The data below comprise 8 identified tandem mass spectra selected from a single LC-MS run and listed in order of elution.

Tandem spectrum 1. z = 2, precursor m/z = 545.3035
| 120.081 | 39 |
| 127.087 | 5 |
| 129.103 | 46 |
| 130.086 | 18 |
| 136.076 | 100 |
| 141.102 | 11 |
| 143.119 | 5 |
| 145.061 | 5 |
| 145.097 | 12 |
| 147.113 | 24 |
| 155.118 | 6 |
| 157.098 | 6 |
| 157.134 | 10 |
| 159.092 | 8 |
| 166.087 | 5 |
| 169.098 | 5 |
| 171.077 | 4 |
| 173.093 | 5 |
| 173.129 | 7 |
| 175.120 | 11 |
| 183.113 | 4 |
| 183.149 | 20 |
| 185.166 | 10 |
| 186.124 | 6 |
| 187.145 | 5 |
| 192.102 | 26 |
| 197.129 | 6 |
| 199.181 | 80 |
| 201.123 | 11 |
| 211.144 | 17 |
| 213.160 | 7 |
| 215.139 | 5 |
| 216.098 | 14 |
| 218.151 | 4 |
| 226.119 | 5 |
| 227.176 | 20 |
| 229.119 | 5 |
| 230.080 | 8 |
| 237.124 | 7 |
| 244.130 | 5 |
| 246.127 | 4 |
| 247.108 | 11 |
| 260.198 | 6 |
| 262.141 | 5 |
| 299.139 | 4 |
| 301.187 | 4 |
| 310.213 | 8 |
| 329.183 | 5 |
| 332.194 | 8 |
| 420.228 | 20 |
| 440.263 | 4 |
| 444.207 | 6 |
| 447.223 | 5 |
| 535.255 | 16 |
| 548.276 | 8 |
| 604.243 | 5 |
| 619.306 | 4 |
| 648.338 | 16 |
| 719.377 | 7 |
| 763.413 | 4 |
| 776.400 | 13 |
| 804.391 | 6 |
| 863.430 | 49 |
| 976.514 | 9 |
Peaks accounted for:
147.11 → y1
260.20 → y2
420.23 → y3
535.26 → y4
648.34 → y5
719.38 → y6
776.40 → y7
863.43 → y8
976.51 → y9
227.18 → b2
129.10 → y1-H2O
130.09 → y1-NH3
199.18 → a2
216.10 → int. SGA
329.18 → int. LSGA
Suggested sequence: LLSGALDC(cam)LK
Estimated probability: 99%
Explained intensity: 42%

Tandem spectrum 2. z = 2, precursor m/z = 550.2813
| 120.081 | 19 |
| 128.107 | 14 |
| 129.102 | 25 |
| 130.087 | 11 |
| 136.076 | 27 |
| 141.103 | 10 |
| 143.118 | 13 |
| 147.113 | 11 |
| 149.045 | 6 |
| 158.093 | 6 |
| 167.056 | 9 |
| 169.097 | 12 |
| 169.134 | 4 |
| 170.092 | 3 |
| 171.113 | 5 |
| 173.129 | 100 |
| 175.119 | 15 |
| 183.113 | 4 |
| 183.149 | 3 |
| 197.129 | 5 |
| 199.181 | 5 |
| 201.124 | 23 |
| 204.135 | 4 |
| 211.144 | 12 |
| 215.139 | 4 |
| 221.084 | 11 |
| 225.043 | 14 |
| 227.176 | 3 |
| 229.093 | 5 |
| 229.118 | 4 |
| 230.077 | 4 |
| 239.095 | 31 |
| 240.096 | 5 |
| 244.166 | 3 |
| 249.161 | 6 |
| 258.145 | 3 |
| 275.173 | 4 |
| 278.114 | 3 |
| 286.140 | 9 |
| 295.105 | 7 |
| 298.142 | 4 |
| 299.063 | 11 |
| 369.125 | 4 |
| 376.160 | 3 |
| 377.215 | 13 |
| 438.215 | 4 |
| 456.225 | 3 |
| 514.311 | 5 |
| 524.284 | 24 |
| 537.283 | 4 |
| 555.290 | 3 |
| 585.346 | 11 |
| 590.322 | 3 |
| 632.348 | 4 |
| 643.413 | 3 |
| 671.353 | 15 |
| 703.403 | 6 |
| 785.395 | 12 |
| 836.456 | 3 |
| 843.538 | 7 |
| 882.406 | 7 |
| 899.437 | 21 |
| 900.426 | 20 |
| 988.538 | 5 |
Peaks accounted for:
175.12 → y1
377.22 → y3
524.28 → y4
671.35 → y5
785.40 → y6
899.44 → y7
201.12 → b2
158.09 → y1-NH3
882.41 → y7-NH3
183.11 → b2-H2O
298.14 → b3-NH3
173.13 → a2
376.16 → int. NNF
120.08 → imm. F
Suggested sequence: SLNNFFTTR
Estimated probability: 99%
Explained intensity: 40%

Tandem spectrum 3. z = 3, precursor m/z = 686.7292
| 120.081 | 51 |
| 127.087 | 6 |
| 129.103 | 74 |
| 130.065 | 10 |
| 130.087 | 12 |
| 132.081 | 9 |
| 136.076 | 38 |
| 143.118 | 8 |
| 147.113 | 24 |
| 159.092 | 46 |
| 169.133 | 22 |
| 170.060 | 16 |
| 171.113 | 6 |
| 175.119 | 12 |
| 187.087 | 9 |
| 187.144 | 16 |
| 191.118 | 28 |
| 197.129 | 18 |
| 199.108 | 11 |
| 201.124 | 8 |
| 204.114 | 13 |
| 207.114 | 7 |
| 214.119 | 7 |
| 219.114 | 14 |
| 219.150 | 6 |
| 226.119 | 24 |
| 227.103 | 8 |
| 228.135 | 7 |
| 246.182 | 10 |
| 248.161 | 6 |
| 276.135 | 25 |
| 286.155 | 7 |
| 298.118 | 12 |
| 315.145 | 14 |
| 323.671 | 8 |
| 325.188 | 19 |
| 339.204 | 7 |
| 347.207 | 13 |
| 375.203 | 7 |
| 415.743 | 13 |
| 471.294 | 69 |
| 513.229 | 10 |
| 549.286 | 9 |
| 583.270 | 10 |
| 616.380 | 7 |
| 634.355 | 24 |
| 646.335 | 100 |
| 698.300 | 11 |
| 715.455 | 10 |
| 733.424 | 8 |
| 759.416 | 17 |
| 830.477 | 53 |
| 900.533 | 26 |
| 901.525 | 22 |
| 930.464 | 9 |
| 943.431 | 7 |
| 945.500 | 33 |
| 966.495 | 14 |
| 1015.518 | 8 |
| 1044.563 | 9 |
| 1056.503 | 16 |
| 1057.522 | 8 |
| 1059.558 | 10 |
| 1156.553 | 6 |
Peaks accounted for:
147.11 → y1
246.18 → y2
471.29 → y4
634.36 → y5
733.42 → y6
830.48 → y7
415.74 → y7++
901.53 → y8
616.38 → b5
715.46 → b6
900.53 → b9
129.10 → y1-H2O
130.09 → y1-NH3
226.12 → b2-NH3
339.20 → b3-NH3
214.12 → int. GGV
228.14 → int. VAG
325.19 → int. PQV
375.20 → int. FVAG
120.08 → imm. F
136.08 → imm. Y
Suggested sequence: KNIIFVAGGVGTAPVYPQVK
Estimated probability: 99%
Explained intensity: 45%

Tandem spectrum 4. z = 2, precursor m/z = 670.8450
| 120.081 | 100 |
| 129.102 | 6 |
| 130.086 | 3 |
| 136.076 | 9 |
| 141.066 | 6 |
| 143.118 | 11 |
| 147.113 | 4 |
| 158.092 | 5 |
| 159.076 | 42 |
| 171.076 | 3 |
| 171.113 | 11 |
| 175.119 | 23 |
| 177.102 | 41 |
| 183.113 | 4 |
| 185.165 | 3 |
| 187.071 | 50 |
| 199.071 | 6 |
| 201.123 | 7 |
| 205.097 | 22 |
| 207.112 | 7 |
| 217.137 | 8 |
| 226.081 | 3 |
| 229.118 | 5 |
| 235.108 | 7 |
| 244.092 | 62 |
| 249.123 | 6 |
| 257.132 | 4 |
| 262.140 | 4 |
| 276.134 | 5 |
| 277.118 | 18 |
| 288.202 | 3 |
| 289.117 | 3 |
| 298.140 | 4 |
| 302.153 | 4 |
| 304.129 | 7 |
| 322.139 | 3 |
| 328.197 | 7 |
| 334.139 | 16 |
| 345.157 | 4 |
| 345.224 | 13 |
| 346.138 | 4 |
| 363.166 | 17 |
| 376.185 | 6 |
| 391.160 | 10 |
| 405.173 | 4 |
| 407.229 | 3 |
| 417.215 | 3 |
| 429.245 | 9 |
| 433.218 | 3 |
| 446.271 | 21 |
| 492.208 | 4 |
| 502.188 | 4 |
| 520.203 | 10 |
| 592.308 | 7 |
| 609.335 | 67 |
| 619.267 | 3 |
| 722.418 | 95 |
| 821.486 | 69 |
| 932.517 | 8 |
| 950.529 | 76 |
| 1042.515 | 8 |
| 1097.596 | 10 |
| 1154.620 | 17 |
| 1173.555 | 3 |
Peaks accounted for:
175.12 → y1
288.20 → y2
345.22 → y3
446.27 → y4
609.34 → y5
722.42 → y6
821.49 → y7
950.53 → y8
1097.60 → y9
1154.62 → y10
187.07 → b2
244.09 → b3
391.16 → b4
520.20 → b5
619.27 → b6
158.09 → y1-NH3
328.20 → y3-NH3
429.25 → y4-NH3
592.31 → y5-NH3
932.52 → y8-H2O
226.08 → b3-H2O
502.19 → b5-H2O
159.08 → a2
363.17 → a4
492.21 → a5
143.12 → int. GL-CO
171.11 → int. GL
177.10 → int. GF-CO
201.12 → int. EV-CO
205.10 → int. GF
229.12 → int. EV
249.12 → int. FE-CO
276.13 → int. AGF
277.12 → int. FE
304.13 → int. YTG-H2O
322.14 → int. YTG
334.14 → int. GFE
376.19 → int. FEV
405.17 → int. AGFE
120.08 → imm. F
136.08 → imm. Y
Suggested sequence: DAGFEVIYTGLR
Estimated probability: 99%
Explained intensity: 90%

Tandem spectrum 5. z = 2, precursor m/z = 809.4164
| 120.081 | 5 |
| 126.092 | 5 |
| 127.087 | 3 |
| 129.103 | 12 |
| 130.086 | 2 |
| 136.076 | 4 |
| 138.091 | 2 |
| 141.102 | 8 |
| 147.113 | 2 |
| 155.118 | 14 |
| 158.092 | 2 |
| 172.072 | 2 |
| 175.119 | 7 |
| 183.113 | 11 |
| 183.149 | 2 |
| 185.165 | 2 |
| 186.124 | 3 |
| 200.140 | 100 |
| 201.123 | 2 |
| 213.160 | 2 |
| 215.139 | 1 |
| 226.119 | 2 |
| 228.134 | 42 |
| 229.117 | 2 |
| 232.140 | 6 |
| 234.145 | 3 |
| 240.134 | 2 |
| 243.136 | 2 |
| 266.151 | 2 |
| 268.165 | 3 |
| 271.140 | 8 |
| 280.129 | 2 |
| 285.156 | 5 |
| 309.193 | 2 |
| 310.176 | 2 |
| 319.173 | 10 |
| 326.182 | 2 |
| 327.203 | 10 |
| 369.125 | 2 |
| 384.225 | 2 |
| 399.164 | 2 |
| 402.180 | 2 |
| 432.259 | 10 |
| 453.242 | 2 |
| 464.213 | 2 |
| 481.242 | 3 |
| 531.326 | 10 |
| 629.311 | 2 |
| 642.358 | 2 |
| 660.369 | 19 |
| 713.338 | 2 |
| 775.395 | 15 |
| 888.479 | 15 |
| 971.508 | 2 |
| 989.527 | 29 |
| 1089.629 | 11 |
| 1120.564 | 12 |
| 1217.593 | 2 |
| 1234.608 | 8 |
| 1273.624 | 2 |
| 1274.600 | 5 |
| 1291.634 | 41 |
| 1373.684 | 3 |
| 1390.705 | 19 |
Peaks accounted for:
175.12 → y1
232.14 → y2
319.17 → y3
432.26 → y4
531.33 → y5
660.37 → y6
775.40 → y7
888.48 → y8
989.53 → y9
1120.56 → y10
1234.61 → y11
1291.63 → y12
1390.71 → y13
228.13 → b2
327.20 → b3
384.23 → b4
629.31 → b6
158.09 → y1-NH3
642.36 → y6-H2O
971.51 → y9-H2O
1217.59 → y11-NH3
1273.62 → y12-H2O
1274.60 → y12-NH3
1373.68 → y13-NH3
309.19 → b3-H2O
310.18 → b3-NH3
481.24 → b5-NH3
200.14 → a2
172.07 → int. GN
183.11 → int. LS-H2O
185.17 → int. IV-CO
201.12 → int. LS
213.16 → int. IV
215.14 → int. TL
229.12 → int. LD
271.14 → int. VGN
402.18 → int. VGNM
Suggested sequence: NIVGNMTLDEVLSGR
Estimated probability: 99%
Explained intensity: 79%

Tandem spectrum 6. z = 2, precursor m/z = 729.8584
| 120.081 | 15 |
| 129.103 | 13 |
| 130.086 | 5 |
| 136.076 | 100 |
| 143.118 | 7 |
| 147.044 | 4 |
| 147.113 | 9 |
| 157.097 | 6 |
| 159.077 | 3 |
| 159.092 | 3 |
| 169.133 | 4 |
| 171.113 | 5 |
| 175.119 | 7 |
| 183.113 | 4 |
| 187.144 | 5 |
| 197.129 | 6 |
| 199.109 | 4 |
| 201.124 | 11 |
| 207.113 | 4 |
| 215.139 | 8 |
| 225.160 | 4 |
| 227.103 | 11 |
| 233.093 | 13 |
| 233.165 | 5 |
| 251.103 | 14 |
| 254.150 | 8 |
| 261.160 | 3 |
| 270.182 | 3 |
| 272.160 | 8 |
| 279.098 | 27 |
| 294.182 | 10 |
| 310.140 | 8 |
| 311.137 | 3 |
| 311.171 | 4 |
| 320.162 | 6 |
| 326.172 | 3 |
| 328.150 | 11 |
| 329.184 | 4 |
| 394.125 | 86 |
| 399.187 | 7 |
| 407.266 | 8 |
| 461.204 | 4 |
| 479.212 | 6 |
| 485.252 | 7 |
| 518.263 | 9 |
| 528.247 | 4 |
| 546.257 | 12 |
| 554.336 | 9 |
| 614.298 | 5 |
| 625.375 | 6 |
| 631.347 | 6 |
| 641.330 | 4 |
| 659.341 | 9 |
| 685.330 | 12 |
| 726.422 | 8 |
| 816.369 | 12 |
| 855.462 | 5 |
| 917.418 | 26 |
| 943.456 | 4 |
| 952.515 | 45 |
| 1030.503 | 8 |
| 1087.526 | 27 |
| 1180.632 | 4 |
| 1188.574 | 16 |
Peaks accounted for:
147.11 → y1
294.18 → y2
407.27 → y3
554.34 → y4
625.38 → y5
726.42 → y6
855.46 → y7
952.52 → y8
1180.63 → y10
279.10 → b2
394.13 → b3
129.10 → y1-H2O
130.09 → y1-NH3
251.10 → a2
199.11 → int. PE-CO
227.10 → int. PE
233.17 → int. FL-CO
261.16 → int. FL
310.14 → int. PET-H2O
320.16 → int. TAF
326.17 → int. DLP
328.15 → int. PET
399.19 → int. PETA
546.26 → int. PETAF
659.34 → int. PETAFL
120.08 → imm. F
136.08 → imm. Y
Suggested sequence: YDDLPETAFLFK
Estimated probability: 99%
Explained intensity: 62%

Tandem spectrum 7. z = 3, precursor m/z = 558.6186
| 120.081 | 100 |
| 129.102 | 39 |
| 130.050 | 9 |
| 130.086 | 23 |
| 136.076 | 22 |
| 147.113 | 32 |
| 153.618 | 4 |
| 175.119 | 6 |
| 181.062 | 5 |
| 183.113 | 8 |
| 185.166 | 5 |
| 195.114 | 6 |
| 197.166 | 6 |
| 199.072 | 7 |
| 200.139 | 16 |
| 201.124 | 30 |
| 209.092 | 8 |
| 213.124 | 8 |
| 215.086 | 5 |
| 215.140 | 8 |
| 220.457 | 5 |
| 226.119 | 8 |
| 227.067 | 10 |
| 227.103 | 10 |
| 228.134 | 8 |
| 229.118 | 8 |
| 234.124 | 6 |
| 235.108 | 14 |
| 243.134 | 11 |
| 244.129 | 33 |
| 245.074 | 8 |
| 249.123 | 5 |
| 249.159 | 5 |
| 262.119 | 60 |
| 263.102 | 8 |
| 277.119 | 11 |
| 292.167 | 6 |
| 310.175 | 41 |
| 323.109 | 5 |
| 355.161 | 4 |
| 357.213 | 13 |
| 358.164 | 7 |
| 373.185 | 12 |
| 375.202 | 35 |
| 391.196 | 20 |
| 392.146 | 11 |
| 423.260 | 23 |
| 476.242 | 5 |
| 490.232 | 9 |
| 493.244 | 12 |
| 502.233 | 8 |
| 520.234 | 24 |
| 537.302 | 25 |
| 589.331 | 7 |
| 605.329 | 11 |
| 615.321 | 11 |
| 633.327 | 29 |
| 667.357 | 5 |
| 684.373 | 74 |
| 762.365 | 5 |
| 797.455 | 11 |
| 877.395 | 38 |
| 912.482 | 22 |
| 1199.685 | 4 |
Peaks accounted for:
147.11 → y1
310.18 → y2
423.26 → y3
537.30 → y4
684.37 → y5
797.46 → y6
912.48 → y7
244.13 → b2
391.20 → b3
520.23 → b4
633.33 → b5
762.37 → b6
877.40 → b7
129.10 → y1-H2O
130.09 → y1-NH3
292.17 → y2-H2O
226.12 → b2-H2O
227.10 → b2-NH3
373.19 → b3-H2O
502.23 → b4-H2O
615.32 → b5-H2O
605.33 → a5
200.14 → int. NL-CO
201.12 → int. DI-CO
215.14 → int. EL-CO
227.07 → int. ED-H2O
228.13 → int. NL
229.12 → int. DI
234.12 → int. FN-CO
235.11 → int. DF-CO
243.13 → int. EL
245.07 → int. ED
249.12 → int. FE-CO
262.12 → int. FN
263.10 → int. DF
277.12 → int. FE
358.16 → int. LED
375.20 → int. IFN
392.15 → int. DFE
490.23 → int. DIFN
120.08 → imm. F
136.08 → imm. Y
Suggested sequence: KDFELEDIFNLYK
Estimated probability: 99%
Explained intensity: 86%

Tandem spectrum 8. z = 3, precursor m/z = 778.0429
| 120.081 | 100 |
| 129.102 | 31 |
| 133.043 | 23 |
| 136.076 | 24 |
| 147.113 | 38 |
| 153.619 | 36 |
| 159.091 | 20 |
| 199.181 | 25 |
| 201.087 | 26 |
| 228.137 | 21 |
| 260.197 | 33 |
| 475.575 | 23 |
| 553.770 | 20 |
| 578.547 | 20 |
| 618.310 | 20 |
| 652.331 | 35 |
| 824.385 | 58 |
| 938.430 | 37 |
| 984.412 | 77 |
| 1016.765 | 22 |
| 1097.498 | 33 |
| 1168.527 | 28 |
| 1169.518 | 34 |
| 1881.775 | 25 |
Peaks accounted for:
147.11 → y1
260.20 → y2
652.33 → y5
824.39 → y7
984.41 → y8
1097.50 → y9
1168.53 → y10
938.43 → b8
129.10 → y1-H2O
201.09 → int. AE
120.08 → imm. F
133.04 → imm. C(cam)
136.08 → imm. Y
Suggested sequence: FFENTVAEIIALC(cam)GDYNDLK
Estimated probability: 90%
Explained intensity: 67%

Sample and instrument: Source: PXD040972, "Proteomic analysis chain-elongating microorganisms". The protease used was trypsin. Instrument: Q Exactive, HCD.